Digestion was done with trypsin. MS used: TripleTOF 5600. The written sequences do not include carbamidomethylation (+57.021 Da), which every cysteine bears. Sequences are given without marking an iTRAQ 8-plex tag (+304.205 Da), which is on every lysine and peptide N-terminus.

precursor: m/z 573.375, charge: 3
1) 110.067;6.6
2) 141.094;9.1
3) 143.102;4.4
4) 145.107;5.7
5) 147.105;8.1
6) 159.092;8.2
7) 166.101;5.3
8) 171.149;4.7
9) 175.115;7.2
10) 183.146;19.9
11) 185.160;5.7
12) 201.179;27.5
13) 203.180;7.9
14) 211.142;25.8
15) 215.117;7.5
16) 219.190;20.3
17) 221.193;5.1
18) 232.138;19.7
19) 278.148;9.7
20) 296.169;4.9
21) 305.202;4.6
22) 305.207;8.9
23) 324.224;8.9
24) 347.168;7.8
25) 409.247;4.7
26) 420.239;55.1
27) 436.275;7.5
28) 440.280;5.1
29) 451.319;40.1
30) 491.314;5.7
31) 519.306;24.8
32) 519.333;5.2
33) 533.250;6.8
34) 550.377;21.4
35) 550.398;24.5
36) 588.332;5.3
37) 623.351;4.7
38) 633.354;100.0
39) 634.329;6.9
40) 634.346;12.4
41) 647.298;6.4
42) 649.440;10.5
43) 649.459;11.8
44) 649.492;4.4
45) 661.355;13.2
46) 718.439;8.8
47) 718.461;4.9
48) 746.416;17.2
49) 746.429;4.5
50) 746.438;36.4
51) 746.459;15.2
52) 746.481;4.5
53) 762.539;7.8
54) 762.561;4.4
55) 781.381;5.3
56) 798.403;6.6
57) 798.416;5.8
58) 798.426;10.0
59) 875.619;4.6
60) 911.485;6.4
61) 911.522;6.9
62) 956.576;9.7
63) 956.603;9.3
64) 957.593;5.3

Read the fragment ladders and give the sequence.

The precursor at m/z 573.375, charge 3+, has a neutral mass of 1717.103 Da.

Reading from the C-terminal end, the y series starts at water plus a proton (19.018):
y1 451.319: +432.301 = K(+304.21)
y2 550.377: +99.058 = V
y3 649.459: +99.082 = V
y4 762.539: +113.080 = L/I
y5 875.619: +113.080 = L/I
Last y -> MH+ (whole peptide): 842.49 = unidentified residues

b series, N-terminal residue first, counted from a proton (1.007):
b1 420.239: +419.232 = D with the terminal +304.21
b2 519.306: +99.067 = V
b3 633.354: +114.048 = N
b4 746.438: +113.084 = L/I
b6 956.576: +210.138 = perhaps L/I + P (order unknown)

Joining the ladders at b 746.438 and y 875.619: 97.06 = P

The peptide comes out as DVNIPLIVVK, calculated mass 1717.096 Da. The mass differences alone cannot distinguish L from I.

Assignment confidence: very strong, 99%
Fragment ions: b(1) = 420.239; y(1) = 451.319; a(2) = 491.314; b(2) = 519.306; y(2) = 550.377; b(3) = 633.354; y(3) = 649.459; a(4) = 718.439; b(4) = 746.438; y(4) = 762.539; y(5) = 875.619; b(6) = 956.576